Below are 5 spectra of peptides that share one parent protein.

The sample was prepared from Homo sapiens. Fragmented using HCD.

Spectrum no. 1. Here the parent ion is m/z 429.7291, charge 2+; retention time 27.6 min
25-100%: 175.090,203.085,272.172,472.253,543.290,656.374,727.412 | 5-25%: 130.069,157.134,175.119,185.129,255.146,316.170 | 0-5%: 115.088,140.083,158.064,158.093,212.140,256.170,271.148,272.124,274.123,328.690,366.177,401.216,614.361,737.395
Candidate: MAIAAEPR
Certainty: firm, 99%
Explained peaks: 543.290 = y5, 656.374 = y6, 272.172 = y2, 203.085 = b2, 175.090 = a2, 727.412 = y7, 472.253 = y4, 255.146 = y2-NH3, 185.129 = AI internal, 157.134 = AI-CO internal, 316.170 = b3, 175.119 = y1, 401.216 = y3, 328.690 = y6++, 158.093 = y1-NH3, 272.124 = AAE internal

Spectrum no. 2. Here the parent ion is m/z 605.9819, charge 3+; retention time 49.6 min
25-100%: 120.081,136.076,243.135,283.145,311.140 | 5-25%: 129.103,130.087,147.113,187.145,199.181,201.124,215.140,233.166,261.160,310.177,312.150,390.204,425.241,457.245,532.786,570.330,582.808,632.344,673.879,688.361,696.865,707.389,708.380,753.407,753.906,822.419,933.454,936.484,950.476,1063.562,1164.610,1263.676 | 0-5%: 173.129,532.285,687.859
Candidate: YFLEVTLQDHIFYK
Certainty: firm, 99%
Explained peaks: 136.076 = imm. Y, 283.145 = a2, 120.081 = imm. F, 243.135 = LE internal, 311.140 = b2, 215.140 = TL internal, 1164.610 = y9, 582.808 = y9++, 950.476 = y7, 201.124 = VT internal, 822.419 = y6, 457.245 = y3, 632.344 = y10++, 1063.562 = y8, 310.177 = y2, 233.166 = FL-CO internal, 147.113 = y1, 707.389 = y5, 753.906 = y12++ iso1, 753.407 = y12++, 129.103 = y1-H2O, 1263.676 = y10, 261.160 = FL internal, 933.454 = y7-NH3, 187.145 = TL-CO internal, 688.361 = y11-H2O++ iso1, 696.865 = y11++, 130.087 = y1-NH3, 390.204 = FLE internal, 570.330 = y4, 532.786 = y8++ iso1, 532.285 = y8++, 687.859 = y11-H2O++, 173.129 = VT-CO internal

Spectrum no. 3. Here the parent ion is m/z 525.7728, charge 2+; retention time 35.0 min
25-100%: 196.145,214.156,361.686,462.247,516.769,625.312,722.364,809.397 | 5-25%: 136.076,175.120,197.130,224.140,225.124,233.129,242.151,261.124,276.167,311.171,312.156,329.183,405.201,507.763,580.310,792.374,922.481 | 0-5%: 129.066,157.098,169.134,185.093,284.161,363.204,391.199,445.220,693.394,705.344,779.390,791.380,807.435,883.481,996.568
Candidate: QLSPYWTR
Certainty: firm, 99%
Explained peaks: 809.397 = y6, 722.364 = y5, 516.769 = precursor-H2O++, 361.686 = y5++, 462.247 = y3, 625.312 = y4, 214.156 = a2, 224.140 = b2-H2O, 276.167 = y2, 233.129 = PY-CO internal, 242.151 = b2, 175.120 = y1, 311.171 = b3-H2O, 225.124 = b2-NH3, 312.156 = b3-NH3, 261.124 = PY internal, 922.481 = y7, 405.201 = y6++, 792.374 = y6-NH3, 136.076 = imm. Y, 329.183 = b3, 445.220 = y3-NH3, 157.098 = SP-CO internal, 185.093 = SP internal, 705.344 = y5-NH3, 791.380 = y6-H2O

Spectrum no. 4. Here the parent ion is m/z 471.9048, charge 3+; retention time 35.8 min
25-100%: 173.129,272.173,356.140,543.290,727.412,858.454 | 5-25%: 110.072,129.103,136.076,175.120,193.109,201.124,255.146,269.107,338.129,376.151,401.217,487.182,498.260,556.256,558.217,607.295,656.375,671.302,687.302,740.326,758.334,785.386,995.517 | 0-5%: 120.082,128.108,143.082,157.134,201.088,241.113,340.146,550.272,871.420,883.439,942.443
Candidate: SLSMHMAIAAEPR
Certainty: firm, 99%
Explained peaks: 173.129 = a2, 272.173 = y2, 543.290 = y5, 727.412 = y7, 858.454 = y8, 356.140 = SMH internal, 656.375 = y6, 110.072 = imm. H, 498.260 = y9++, 758.334 = b7, 255.146 = y2-NH3, 607.295 = y11++, 269.107 = MH internal, 201.124 = b2, 175.120 = y1, 338.129 = SMH-H2O internal, 487.182 = SMHM internal, 995.517 = y9, 401.217 = y3, 687.302 = b6, 556.256 = b5, 740.326 = b7-H2O, 143.082 = AA internal, 340.146 = HMA internal, 871.420 = b8, 241.113 = MH-CO internal, 201.088 = AE internal

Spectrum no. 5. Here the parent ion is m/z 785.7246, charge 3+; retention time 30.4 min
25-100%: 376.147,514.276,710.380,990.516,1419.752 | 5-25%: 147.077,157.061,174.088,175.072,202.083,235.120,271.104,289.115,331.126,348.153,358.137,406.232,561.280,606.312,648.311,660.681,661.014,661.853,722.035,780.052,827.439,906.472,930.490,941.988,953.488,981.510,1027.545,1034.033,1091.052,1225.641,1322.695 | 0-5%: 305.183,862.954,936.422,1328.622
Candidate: SSNSPASAPHPPPTPPQVAETTGK
Certainty: firm, 99%
Explained peaks: 990.516 = y20++, 514.276 = y10++, 710.380 = y14++, 1419.752 = y14, 376.147 = b4, 561.280 = PASAPH internal, 1034.033 = y21++, 1027.545 = y10, 202.083 = SN internal, 175.072 = b2, 930.490 = y9, 358.137 = b4-H2O, 941.988 = y19++, 906.472 = y18++, 661.853 = y13++, 289.115 = b3, 1322.695 = y13, 827.439 = y16++, 235.120 = PH internal, 1091.052 = y22++, 147.077 = a2, 406.232 = y4, 606.312 = y6, 174.088 = SN-CO internal, 981.510 = y20-H2O++, 780.052 = precursor-NH3+++, 1225.641 = y12, 348.153 = a4, 271.104 = b3-H2O, 157.061 = b2-H2O, 862.954 = y17++, 936.422 = b10, 305.183 = y3, 1328.622 = b14

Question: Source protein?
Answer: Cyclin-J-like protein (CCNJL, Q8IV13).

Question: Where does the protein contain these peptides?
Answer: SSNSPASAPHPPPTPPQVAETTGK (120-143), YFLEVTLQDHIFYK (235-248), QLSPYWTR (267-274), SLSMHMAIAAEPR (398-410), MAIAAEPR (403-410).

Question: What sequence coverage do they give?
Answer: That is 59 of 435 residues, so 14%.